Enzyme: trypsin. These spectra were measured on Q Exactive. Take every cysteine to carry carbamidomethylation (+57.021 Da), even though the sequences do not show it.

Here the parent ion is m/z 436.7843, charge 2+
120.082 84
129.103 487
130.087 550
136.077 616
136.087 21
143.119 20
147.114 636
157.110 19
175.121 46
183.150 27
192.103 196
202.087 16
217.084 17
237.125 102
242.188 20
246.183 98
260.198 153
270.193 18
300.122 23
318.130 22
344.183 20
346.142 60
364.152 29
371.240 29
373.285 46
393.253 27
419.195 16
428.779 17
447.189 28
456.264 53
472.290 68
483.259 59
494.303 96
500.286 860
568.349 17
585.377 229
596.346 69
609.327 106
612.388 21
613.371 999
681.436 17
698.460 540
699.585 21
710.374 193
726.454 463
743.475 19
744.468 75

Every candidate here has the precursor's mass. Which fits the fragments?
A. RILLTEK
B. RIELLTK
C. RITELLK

(C)

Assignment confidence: confident
Peak identities: 613.37: b5; 500.29: b4; 147.11: y1; 130.09: y1-NH3; 698.46: a6; 129.10: y1-H2O; 726.45: b6; 585.38: a5; 260.20: y2; 596.35: b5-NH3; 472.29: a4; 483.26: b4-NH3; 373.29: y3; 371.24: b3; 344.18: int ITE; 242.19: y2-H2O; 270.19: b2